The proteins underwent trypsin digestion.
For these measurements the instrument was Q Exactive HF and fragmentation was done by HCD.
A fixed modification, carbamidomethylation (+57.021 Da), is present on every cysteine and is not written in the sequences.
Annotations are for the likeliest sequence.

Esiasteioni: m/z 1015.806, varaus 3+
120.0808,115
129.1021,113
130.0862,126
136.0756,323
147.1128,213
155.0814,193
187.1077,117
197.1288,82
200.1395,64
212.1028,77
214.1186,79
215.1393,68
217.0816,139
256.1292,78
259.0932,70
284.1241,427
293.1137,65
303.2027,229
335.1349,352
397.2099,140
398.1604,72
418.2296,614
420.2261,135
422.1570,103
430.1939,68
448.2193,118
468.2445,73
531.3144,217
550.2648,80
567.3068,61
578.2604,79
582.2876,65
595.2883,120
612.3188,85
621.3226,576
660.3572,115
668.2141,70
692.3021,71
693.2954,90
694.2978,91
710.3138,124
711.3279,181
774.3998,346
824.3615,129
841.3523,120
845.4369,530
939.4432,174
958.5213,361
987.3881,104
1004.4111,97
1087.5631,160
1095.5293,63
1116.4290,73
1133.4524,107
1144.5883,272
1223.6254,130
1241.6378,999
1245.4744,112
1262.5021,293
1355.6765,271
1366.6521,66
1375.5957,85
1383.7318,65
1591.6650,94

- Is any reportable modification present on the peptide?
  Yes. The peptide carries the following: deamidation on N24.

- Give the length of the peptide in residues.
  A total of 27 residues.

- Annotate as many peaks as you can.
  {"y1": 147.1128, "y3": 303.2027, "y4": 418.2296, "y5": 531.3144, "y6": 660.3572, "y7": 774.3998, "y8": 845.4369, "y9": 958.5213, "y10": 1087.5631, "y11": 1144.5883, "y12": 1241.6378, "y12^2": 621.3226, "y13": 1355.6765, "b3": 335.1349, "b4": 448.2193, "b5": 595.2883, "b6": 710.3138, "b7": 841.3523, "b8": 1004.4111, "b9": 1133.4524, "b10": 1262.5021, "b11": 1375.5957, "b13": 1591.6650, "y1-18": 129.1021, "y1-17": 130.0862, "y12-18": 1223.6254, "y12-18^2": 612.3188, "b5-17": 578.2604, "b6-18": 692.3021, "b8-17": 987.3881, "b9-17": 1116.4290, "b10-17": 1245.4744, "a4": 420.2261, "internal PG": 155.0814, "internal IT-18": 197.1288, "internal NP": 212.1028, "internal VN": 214.1186, "internal IT": 215.1393, "internal TD": 217.0816, "internal EE": 259.0932, "internal PGE": 284.1241, "internal YE": 293.1137, "internal PGEL": 397.2099, "internal YEE": 422.1570, "internal TDVN": 430.1939, "internal PGELA": 468.2445, "internal PGELAN": 582.2876, "immonium F": 120.0808, "immonium Y": 136.0756}

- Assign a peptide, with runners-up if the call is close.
  YGNLFDMYEEITDVNPGELANEIN[Deamidated]GVK
Confidence: 0.99

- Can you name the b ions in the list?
  b3, b4, b5, b6, b7, b8, b9, b10, b11 and b13.

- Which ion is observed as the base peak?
  The peak at m/z 1241.6378 comes from y12, that is, the last 12 residues (PGELANEINGVK), charge 1+.